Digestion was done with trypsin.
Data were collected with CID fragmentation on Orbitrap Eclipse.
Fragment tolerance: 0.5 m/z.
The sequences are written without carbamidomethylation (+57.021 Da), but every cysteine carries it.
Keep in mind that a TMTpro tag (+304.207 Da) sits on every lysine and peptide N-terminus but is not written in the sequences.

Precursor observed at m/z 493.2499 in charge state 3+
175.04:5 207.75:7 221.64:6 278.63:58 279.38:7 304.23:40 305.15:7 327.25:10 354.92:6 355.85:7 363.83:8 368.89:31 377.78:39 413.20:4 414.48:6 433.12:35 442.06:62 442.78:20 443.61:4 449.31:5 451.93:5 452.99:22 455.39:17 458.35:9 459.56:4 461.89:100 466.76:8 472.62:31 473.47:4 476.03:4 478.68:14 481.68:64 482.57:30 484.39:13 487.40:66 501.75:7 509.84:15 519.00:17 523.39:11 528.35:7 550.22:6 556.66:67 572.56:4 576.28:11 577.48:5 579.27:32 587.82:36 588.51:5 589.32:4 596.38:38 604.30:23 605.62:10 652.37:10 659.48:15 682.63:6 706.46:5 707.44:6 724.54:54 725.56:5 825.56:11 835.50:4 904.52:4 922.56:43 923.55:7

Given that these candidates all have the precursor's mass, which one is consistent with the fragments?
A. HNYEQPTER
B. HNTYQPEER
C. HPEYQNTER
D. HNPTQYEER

D (HNPTQYEER). Looking at matched b and y ions, we get 11 for A, 13 for B, 7 for C and 19 for D.

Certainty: 99%
Assignments: 278.63 b(2)++, 304.23 y(2), 327.25 b(3)++, 377.78 b(4)++, 413.20 y(6)++, 414.48 a(1), 433.12 y(3), 442.06 b(5)++, 452.99 y(7)-H2O++, 461.89 y(7)++, 487.40 p-H2O+++, 509.84 y(8)-H2O++, 519.00 y(8)++, 523.39 b(6)++, 528.35 a(2), 556.66 b(2), 587.82 b(7)++, 596.38 y(4), 652.37 b(8)++, 724.54 y(5), 725.56 y(5) M+1, 825.56 y(6), 904.52 y(7)-H2O, 922.56 y(7), 923.55 y(7) M+1